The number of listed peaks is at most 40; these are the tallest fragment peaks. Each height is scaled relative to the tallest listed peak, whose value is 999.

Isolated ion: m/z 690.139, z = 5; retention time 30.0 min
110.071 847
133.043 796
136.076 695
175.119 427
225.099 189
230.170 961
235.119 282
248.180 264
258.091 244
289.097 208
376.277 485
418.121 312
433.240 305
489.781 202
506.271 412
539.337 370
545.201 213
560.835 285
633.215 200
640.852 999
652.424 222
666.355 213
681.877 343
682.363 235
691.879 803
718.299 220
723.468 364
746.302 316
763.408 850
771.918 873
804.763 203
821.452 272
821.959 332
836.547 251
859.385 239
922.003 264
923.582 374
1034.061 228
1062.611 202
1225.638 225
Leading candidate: C(cam)PC(cam)ASGLLC(cam)QPHSHSLVYVC(cam)K(tmt)PTFVGSR
Posterior probability: 0.90
Other contenders: none in contention
Theoretical neutral mass: 3445.6719 Da | Backbone bonds with an ion: 12 of 27 | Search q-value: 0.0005 | From protein: Dickkopf-related protein 3 (DKK3, Q9UBP4) | Measured neutral mass: 3445.659 Da
Peak identities: 110.071 imm. H, 133.043 a(1), 136.076 imm. Y, 175.119 y(1), 225.099 int HS, 230.170 cleaved tag, 235.119 int PH, 258.091 b(2), 289.097 int C(cam)Q, 418.121 b(3), 560.835 y(8)²⁺, 633.215 b(6), 640.852 y(9)²⁺, 666.355 y(6), 681.877 y(10)-NH3²⁺, 718.299 a(7), 746.302 b(7), 763.408 y(7), 771.918 y(11)²⁺, 821.452 y(12)²⁺, 821.959 y(12)²⁺ isotope, 859.385 b(8)

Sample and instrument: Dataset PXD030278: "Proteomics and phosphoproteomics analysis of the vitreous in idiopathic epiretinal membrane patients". The sample comes from Homo sapiens. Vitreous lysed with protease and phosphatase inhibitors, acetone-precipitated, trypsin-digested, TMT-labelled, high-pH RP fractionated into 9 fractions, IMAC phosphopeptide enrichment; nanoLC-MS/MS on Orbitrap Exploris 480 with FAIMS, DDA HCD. The enzyme used for digestion was trypsin. Fragmentation: HCD; instrument: Orbitrap Exploris 480.